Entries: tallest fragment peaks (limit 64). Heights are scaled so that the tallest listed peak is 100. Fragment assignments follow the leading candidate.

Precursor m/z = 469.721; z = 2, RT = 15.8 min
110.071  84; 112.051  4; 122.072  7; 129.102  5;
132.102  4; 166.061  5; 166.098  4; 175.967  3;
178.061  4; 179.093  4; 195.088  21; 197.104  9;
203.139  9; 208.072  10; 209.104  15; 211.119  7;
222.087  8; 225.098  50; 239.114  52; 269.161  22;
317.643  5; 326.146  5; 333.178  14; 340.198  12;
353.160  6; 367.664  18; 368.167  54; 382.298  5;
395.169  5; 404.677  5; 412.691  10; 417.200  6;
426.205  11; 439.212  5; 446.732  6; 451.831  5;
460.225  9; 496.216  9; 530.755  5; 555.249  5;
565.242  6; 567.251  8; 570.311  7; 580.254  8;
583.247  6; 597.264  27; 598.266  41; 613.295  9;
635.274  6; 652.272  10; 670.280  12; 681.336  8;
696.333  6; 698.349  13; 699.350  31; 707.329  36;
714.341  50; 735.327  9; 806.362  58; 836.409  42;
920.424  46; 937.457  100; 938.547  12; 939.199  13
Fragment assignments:
  110.071 imm(H)
  132.102 y1+
  197.104 a2+
  225.098 b2+
  269.161 y2+
  326.146 b3+
  340.198 y3+
  395.169 b4-H2O+
  417.200 y8-H2O++
  426.205 y8++
  613.295 y6+
  652.272 b7-H2O+
  670.280 b7+
  696.333 y7-H2O+
  714.341 y7+
First choice: SHTSEGAHL (very high, 99%)
Formula: C38H59N13O15
Explained intensity: 27%
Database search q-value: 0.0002
From protein: Protein NDRG1 (NDRG1, Q92597)
Residues: 364-372
Order taken from the database: S4-G6

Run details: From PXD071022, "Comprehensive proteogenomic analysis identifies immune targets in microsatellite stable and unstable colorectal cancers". Origin (species): Homo sapiens. Sample details: material: primary tumor tissue (colon); clinical group: colorectal adenocarcinoma; extract: HLA class I peptides (W6/32 immunoprecipitation). No protease was used to prepare these peptides. Recorded on Orbitrap Ascend.